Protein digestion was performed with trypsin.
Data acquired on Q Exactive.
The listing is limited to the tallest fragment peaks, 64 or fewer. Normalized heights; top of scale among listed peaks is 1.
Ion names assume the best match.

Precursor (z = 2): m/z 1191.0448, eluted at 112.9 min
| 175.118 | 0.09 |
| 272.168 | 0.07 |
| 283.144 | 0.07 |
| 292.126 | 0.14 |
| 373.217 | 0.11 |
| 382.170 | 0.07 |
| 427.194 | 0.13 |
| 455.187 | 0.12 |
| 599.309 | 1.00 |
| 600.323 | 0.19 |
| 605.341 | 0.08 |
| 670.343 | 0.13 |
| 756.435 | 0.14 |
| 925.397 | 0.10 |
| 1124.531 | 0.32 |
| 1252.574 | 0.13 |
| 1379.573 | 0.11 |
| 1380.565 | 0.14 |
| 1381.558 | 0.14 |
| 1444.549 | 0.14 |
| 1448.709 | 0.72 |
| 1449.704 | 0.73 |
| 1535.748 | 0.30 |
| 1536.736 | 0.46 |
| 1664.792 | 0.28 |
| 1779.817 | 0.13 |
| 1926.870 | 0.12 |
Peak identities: 175.118 y1 | 272.168 y2 | 292.126 b3 | 373.217 y3 | 382.170 internal YFA | 427.194 a4 | 455.187 b4 | 599.309 y5 | 670.343 y6 | 1124.531 y10 | 1252.574 y11 | 1448.709 y13 | 1449.704 y13 iso1 | 1535.748 y14 | 1664.792 y15 | 1779.817 y16 | 1926.870 y17
Peptide call: AGYYFDESPVQSGYFAPETPR (confidence 99%)
Theoretical neutral mass: 2380.0648 Da | Error: +4.3 ppm | Cleavages seen: 13 of 20 | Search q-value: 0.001 | Neutral mass: 2380.075 Da